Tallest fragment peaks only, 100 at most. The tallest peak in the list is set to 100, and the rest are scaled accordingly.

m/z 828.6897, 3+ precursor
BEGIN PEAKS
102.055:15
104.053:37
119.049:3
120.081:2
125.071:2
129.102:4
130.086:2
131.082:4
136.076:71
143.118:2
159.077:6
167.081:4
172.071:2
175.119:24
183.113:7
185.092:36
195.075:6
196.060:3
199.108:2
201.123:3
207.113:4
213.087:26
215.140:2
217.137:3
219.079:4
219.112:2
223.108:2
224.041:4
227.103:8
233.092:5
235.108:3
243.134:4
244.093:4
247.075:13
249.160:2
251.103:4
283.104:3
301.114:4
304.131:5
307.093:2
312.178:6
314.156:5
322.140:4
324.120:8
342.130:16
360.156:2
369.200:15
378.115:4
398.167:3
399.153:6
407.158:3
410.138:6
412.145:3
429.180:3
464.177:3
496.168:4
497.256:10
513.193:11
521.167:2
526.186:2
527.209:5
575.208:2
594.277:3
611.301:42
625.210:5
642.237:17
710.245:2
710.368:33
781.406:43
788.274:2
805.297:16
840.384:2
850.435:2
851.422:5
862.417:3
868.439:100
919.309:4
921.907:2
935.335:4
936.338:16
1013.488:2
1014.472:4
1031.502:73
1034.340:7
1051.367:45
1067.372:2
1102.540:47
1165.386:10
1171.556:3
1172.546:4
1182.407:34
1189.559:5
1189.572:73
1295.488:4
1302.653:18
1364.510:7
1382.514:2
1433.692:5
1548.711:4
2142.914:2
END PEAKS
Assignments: imm E = 102.055, imm M = 104.053, internal SA-CO = 131.082, imm Y = 136.076, internal SA = 159.077, internal GN = 172.071, y1+ = 175.119, internal LS-H2O = 183.113, a2+ = 185.092, b2-H2O+ = 195.075, internal PE-CO = 199.108, internal LS = 201.123, internal AY-CO = 207.113, b2+ = 213.087, internal MD-CO = 219.079, internal YS-CO = 223.108, internal PE = 227.103, internal YS-H2O = 233.092, internal AY = 235.108, internal NE = 244.093, internal MD = 247.075, internal YS = 251.103, internal EGN-H2O = 283.104, internal EGN = 301.114, internal SAY-H2O = 304.131, y2+ = 312.178, internal SAY = 322.140, b3-H2O+ = 324.120, b3+ = 342.130, internal DML = 360.156, y3+ = 369.200, internal MDM = 378.115, internal PEGN = 398.167, b4+ = 399.153, internal NEY = 407.158, internal YMD = 410.138, internal GNEY = 464.177, b5-NH3+ = 496.168, y4+ = 497.256, b5+ = 513.193, internal PEGNE = 527.209, y5-NH3+ = 594.277, y5+ = 611.301, b6-NH3+ = 625.210, b6+ = 642.237, y6+ = 710.368, y7+ = 781.406, b7-NH3+ = 788.274, b7+ = 805.297, y15++ = 840.384, y8-H2O+ = 850.435, y8+ = 868.439, b8-NH3+ = 919.309, y16++ = 921.907, b8+ = 936.338, y9-H2O+ = 1013.488, y9-NH3+ = 1014.472, y9+ = 1031.502, b9-NH3+ = 1034.340, b9+ = 1051.367, y10+ = 1102.540, b10-NH3+ = 1165.386, y11-H2O+ = 1171.556, y11-NH3+ = 1172.546, b10+ = 1182.407, y11+ = 1189.572, b11+ = 1295.488, y12+ = 1302.653, b12-H2O+ = 1364.510, b12+ = 1382.514, y13+ = 1433.692, y14+ = 1548.711, y19+ = 2142.914
Candidate peptides: {"DPEGNEYMDMLSAYSAVNQGHR": "80%", "PDEGNEYMDMLSAYSAVNQGHR": "15%"}
Two adjacent residues could be the other way round.
Observed mass: 2483.047 Da

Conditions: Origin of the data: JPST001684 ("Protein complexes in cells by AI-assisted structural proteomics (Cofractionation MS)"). Sample organism: Bacillus subtilis subsp. subtilis str. 168. The digestion used trypsin. Instrument used: Q Exactive.